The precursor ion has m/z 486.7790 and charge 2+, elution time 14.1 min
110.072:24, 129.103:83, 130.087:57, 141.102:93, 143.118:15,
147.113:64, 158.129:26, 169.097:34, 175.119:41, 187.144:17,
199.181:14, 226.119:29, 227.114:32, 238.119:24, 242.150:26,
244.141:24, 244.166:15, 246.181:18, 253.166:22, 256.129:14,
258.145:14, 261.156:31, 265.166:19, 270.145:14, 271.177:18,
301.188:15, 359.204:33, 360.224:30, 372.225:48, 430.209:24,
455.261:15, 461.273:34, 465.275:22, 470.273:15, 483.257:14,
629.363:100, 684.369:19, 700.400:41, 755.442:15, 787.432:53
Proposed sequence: (cam)-KSAPATGGVK
P(correct): 50%
Lower-ranked matches: K(cam)SAPATGGVK - 40%
Annotated peaks under the best match:
ion	m/z
y1+ +K	147.11
y2+ +V	246.18
y4+ +GG	360.22
y5+ +T	461.27
y7+ +PA	629.36
y8+ +A	700.40
y9+ +S	787.43
y1-H2O+	129.10
y1-NH3+	130.09
y6-NH3++	258.15
b2-NH3+	256.13
a1+	158.13
int PAT	270.15
int PATGGV	483.26

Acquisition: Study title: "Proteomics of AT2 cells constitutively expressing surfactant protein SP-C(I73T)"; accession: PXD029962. Derived from Mus musculus. AT2 cells isolated, proteins extracted by MPLEx, reduced, alkylated, trypsin digested, C18 desalted; nanoLC (70 cm C18) on Q Exactive HF-X, data-dependent HCD, label-free. Sample details: strain: C57BL/6J; material: isolated lung alveolar type 2 cells; genotype: Sftpc I73T knock-in with Emc3 deletion in AT2 cells (I73T/CreERT;Emc3 flox/flox). Proteolysis: trypsin. Acquired with HCD fragmentation.